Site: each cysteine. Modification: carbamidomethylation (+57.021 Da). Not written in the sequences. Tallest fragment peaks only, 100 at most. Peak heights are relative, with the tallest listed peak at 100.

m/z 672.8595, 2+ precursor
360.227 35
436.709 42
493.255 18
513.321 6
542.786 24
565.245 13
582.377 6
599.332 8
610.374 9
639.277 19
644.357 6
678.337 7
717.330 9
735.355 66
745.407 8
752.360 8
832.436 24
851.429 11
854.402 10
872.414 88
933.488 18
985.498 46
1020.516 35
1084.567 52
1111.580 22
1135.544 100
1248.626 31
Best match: FIVIHGIESDSK
ID confidence: 90%
Elemental formula: C61H97N15O19
Precursor error: -3.0 ppm
Matched intensity: 62%
Precursor neutral mass: 1343.704 Da
Order not shown by the fragments: E8-D10, S11-K12
Ions assigned: 360.227 -> b3, 436.709 -> y8 2+, 493.255 -> y9 2+, 542.786 -> y10 2+, 565.245 -> y5, 582.377 -> a5, 599.332 -> y11 2+, 610.374 -> b5, 678.337 -> y6, 735.355 -> y7, 854.402 -> y8-H2O, 872.414 -> y8, 985.498 -> y9, 1084.567 -> y10, 1111.580 -> b10

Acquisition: The sample was obtained from Arabidopsis thaliana. Sample details: strain: Col-0; time: 2.5 weeks growth; medium: soil, 16 hour photoperiod. Digestion enzyme: trypsin. These spectra were measured on Q Exactive.